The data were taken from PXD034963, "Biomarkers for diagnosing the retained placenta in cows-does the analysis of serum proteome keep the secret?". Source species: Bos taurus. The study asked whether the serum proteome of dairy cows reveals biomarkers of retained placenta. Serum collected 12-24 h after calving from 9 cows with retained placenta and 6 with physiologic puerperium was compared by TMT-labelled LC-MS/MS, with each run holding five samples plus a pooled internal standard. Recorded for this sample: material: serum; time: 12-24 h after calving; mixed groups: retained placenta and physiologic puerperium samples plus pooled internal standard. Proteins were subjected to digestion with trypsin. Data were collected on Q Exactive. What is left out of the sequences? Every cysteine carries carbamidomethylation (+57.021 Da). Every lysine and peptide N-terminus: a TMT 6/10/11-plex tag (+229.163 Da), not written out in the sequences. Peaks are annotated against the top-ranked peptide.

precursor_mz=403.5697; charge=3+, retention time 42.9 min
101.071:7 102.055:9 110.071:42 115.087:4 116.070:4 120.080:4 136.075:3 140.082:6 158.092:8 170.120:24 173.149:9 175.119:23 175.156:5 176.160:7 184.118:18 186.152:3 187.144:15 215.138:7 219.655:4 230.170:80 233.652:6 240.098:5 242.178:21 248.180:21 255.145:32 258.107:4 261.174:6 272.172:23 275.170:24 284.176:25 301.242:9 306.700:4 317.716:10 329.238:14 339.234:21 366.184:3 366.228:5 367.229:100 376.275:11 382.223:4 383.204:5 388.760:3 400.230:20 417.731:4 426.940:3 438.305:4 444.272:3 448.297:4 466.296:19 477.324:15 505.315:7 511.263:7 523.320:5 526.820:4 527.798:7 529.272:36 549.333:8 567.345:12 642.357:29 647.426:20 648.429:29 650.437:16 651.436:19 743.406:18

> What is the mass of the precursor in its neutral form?
Computed: 1207.687 Da. Method: (m/z − 1.00728) × 3.

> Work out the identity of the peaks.
y1 (175.12); y2 (272.17); y3 (400.23); y4 (529.27); y5 (642.36); y6 (743.41); b1 (367.23); b1++ (184.12); b2 (466.30); b2++ (233.65); b3 (567.35); b3++ (284.18); y1-NH3 (158.09); y2-NH3 (255.15); y3-NH3 (383.20); y4-H2O (511.26); b3-H2O (549.33); b3-H2O++ (275.17); a1 (339.23); a2 (438.31); internal-TL-CO (187.14); internal-TL (215.14); internal-EQ-H2O (240.10); internal-EQ (258.11); imm Q (101.07); imm E (102.06); imm H (110.07); whole tag (230.17)

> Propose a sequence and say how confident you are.
1. HVTLEQPR | confident, 99%

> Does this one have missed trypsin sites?
Missed cleavages: none.

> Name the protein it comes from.
Beta-2-microglobulin (B2M, P01888), residues 103 to 110; number of other genes with the same peptide: 2.

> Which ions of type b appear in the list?
b1, b2 and b3.